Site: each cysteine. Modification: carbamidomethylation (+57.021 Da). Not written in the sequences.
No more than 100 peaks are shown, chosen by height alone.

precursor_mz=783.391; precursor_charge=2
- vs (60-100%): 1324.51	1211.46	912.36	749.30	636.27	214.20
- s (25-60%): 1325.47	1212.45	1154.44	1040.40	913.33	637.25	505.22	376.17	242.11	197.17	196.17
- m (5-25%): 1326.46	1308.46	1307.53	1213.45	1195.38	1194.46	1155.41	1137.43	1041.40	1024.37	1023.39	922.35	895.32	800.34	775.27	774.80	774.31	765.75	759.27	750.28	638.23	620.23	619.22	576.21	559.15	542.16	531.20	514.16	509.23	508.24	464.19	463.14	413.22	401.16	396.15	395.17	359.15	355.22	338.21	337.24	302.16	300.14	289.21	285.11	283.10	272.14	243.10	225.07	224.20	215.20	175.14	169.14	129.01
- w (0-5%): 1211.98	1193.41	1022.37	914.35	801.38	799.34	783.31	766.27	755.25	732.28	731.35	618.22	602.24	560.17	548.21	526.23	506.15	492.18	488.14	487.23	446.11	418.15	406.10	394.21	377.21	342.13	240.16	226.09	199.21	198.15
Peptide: QILGNQYIMESNR
Posterior probability: 99%
Chemical formula: C66H108N20O22S
Theoretical neutral mass: 1564.7668 Da
Share of listed intensity explained: 72%
Cleavages seen: 11 of 12
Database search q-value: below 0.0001
Species: Trichodesmium erythraeum
Precursor neutral mass: 1564.767 Da
Ion assignments: 175.14 -> y1; 289.21 -> y2; 376.17 -> y3; 505.22 -> y4; 636.27 -> y5; 749.30 -> y6; 912.36 -> y7; 1040.40 -> y8; 1154.44 -> y9; 1211.46 -> y10; 1324.51 -> y11; 242.11 -> b2; 355.22 -> b3; 526.23 -> b5; 272.14 -> y2-NH3; 359.15 -> y3-NH3; 487.23 -> y4-H2O; 488.14 -> y4-NH3; 618.22 -> y5-H2O; 619.22 -> y5-NH3; 731.35 -> y6-H2O; 732.28 -> y6-NH3; 895.32 -> y7-NH3; 1022.37 -> y8-H2O; 1023.39 -> y8-NH3; 1137.43 -> y9-NH3; 1193.41 -> y10-H2O; 1194.46 -> y10-NH3; 1307.53 -> y11-NH3; 224.20 -> b2-H2O; 337.24 -> b3-H2O; 338.21 -> b3-NH3; 394.21 -> b4-H2O; 395.17 -> b4-NH3; 508.24 -> b5-H2O; 509.23 -> b5-NH3; 799.34 -> b7-H2O; 800.34 -> b7-NH3; 214.20 -> a2; 774.31 -> precursor-H2O++; 377.21 -> y3 isotope; 506.15 -> y4 isotope; 637.25 -> y5 isotope; 750.28 -> y6 isotope; 801.38 -> b7-NH3 isotope; 913.33 -> y7 isotope; 1024.37 -> y8-NH3 isotope; 1041.40 -> y8 isotope; 1155.41 -> y9 isotope; 1195.38 -> y10-NH3 isotope; 1308.46 -> y11-NH3 isotope; 1325.47 -> y11 isotope

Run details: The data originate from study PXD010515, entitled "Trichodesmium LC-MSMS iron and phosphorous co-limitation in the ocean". Sample from Trichodesmium erythraeum IMS101. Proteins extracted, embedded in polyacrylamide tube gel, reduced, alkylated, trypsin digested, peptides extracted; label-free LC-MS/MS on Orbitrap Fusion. Sample details: strain: IMS101. Digest: trypsin. The mass spectrometer used for acquisition was Orbitrap Fusion. Fragment m/z values are accurate only to about 0.5.